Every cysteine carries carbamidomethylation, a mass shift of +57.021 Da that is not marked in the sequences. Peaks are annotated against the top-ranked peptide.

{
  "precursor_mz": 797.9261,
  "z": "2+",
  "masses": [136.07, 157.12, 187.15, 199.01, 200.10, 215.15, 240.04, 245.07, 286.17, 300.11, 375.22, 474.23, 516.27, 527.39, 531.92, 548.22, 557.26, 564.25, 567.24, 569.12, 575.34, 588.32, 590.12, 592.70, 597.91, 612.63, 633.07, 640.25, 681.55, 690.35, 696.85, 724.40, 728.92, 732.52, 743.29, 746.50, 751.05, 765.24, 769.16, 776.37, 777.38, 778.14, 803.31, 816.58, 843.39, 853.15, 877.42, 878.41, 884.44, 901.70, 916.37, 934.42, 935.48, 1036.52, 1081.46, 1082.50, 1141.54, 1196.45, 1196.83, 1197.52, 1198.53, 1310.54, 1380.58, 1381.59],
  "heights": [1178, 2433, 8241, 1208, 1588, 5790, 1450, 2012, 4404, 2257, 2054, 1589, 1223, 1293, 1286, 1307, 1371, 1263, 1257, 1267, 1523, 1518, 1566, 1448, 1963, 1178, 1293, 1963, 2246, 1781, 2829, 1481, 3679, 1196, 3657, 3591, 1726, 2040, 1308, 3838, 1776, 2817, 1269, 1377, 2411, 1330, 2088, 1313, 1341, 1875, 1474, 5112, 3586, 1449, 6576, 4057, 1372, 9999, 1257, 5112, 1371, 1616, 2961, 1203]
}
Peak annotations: 375.22 y_3 +ISR | 474.23 y_4 +V | 575.34 y_5 +T | 776.37 y_7 +SN | 877.42 y_8 +T | 934.42 y_9 +G | 1081.46 y_10 +F | 1196.45 y_11 +D | 1380.58 y_13 +AI | 215.15 b_2 +TI | 286.17 b_3 +A | 157.12 y_1-H2O | 245.07 y_2-NH3 | 557.26 y_5-H2O | 187.15 a_2 | 690.35 a_7 | 777.38 y_7 isotope | 878.41 y_8 isotope | 935.48 y_9 isotope | 1082.50 y_10 isotope | 1381.59 y_13 isotope
Top candidate: TIAIDFGTSNTVISR (99%)
Mods: none
Elemental formula: C69H115N19O24
Theoretical neutral mass: 1593.8362 Da
Explained intensity: 49%
Backbone bonds with an ion: 10 of 14
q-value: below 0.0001
Source protein: Heat shock protein 70 (Tery_0893, Q117N0)
Residues: 2-16
Measured neutral mass: 1593.838 Da

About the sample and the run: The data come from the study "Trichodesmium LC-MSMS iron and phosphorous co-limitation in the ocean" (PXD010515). Organism(s): Trichodesmium erythraeum IMS101. Experimental condition: strain: IMS101. Proteolysis was carried out with trypsin. Spectra were acquired on Orbitrap Fusion. Low-resolution MS/MS; allow 0.5 m/z on fragment masses.